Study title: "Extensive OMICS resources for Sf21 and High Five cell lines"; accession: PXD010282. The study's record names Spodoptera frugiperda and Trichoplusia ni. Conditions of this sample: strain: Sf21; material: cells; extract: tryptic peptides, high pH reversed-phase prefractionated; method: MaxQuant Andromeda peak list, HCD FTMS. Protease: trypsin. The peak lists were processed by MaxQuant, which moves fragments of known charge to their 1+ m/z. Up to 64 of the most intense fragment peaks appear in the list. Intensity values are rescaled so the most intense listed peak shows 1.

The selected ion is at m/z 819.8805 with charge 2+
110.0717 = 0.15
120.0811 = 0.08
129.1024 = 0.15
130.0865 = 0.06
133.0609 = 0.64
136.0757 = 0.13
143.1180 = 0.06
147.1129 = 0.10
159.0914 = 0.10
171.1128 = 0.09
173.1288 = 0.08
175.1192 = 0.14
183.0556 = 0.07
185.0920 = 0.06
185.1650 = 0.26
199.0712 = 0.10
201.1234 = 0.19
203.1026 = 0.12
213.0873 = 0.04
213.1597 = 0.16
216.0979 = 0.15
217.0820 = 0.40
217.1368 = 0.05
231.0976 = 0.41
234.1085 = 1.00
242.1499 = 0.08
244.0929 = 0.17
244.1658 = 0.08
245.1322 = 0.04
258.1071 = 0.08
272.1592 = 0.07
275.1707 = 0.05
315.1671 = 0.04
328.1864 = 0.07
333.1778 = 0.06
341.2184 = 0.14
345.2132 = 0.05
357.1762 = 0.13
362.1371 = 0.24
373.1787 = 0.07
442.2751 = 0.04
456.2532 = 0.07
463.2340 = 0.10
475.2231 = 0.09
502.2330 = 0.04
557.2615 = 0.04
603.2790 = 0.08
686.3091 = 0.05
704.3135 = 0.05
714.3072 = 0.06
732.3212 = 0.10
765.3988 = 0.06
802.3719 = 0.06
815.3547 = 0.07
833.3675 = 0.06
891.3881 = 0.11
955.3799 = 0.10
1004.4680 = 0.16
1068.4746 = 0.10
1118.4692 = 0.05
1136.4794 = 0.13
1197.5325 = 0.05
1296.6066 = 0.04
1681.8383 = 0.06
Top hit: TEMLQETTSDVAVTN, very high
Mods: none
Explained intensity: 57%
Measured neutral mass: 1637.746 Da
Peaks accounted for:
133.0609 → y(1)
234.1085 → y(2)
333.1778 → y(3)
231.0976 → b(2)
362.1371 → b(3)
475.2231 → b(4)
603.2790 → b(5)
732.3212 → b(6)
833.3675 → b(7)
1136.4794 → b(10)
216.0979 → y(2)-H2O
217.0820 → y(2)-NH3
315.1671 → y(3)-H2O
213.0873 → b(2)-H2O
714.3072 → b(6)-H2O
815.3547 → b(7)-H2O
1118.4692 → b(10)-H2O
203.1026 → a(2)
143.1180 → internal-VA-CO
171.1128 → internal-VA
173.1288 → internal-VT-CO
201.1234 → internal-VT
217.1368 → internal-ML-CO
242.1499 → internal-LQ
245.1322 → internal-ML
258.1071 → internal-QE
272.1592 → internal-AVT
502.2330 → internal-EMLQ